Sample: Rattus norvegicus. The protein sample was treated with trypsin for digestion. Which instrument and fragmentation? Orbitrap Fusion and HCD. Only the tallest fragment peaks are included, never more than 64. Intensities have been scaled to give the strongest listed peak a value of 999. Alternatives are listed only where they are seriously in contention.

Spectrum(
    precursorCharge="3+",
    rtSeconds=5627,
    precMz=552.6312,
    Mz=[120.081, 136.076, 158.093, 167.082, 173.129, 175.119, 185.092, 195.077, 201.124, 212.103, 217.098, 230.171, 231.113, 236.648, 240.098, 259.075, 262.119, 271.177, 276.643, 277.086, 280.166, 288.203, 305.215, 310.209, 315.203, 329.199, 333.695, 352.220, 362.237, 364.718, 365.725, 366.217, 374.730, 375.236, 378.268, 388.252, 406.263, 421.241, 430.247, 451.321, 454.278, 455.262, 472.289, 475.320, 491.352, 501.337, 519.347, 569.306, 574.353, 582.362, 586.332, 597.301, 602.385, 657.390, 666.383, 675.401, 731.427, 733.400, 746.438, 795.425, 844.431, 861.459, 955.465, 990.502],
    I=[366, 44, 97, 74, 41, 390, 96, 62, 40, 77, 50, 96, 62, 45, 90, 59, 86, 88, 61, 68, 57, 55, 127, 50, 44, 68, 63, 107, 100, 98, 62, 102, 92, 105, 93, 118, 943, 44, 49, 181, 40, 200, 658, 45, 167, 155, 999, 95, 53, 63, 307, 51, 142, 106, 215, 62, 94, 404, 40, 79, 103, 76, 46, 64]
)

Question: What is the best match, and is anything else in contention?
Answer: (tmtpro)-TIM(ox)EQFNPSLR (confidence 0.99)

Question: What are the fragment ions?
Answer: 120.081 imm. F, 158.093 y1-NH3, 167.082 int. PS-H2O, 173.129 int. SL-CO, 175.119 y1, 185.092 int. PS, 201.124 int. SL, 212.103 int. NP, 236.648 y4++, 259.075 int. M(ox)E-H2O, 262.119 int. FN, 271.177 y2-NH3, 277.086 int. M(ox)E, 288.203 y2, 305.215 whole tag, 375.236 y3, 378.268 a1, 406.263 b1, 454.278 y4-H2O, 455.262 y4-NH3, 472.289 y4, 491.352 a2, 501.337 b2-H2O, 519.347 b2, 569.306 y5-NH3, 586.332 y5, 602.385 b3-CH4SO, 666.383 b3, 731.427 b4-CH4SO, 733.400 y6, 795.425 b4, 844.431 y7-NH3, 861.459 y7, 990.502 y8

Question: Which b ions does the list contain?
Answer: b1, b2, b3 and b4.

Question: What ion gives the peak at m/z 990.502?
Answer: The ion y8 accounts for m/z 990.502: the last 8 residues (EQFNPSLR), charge 1+.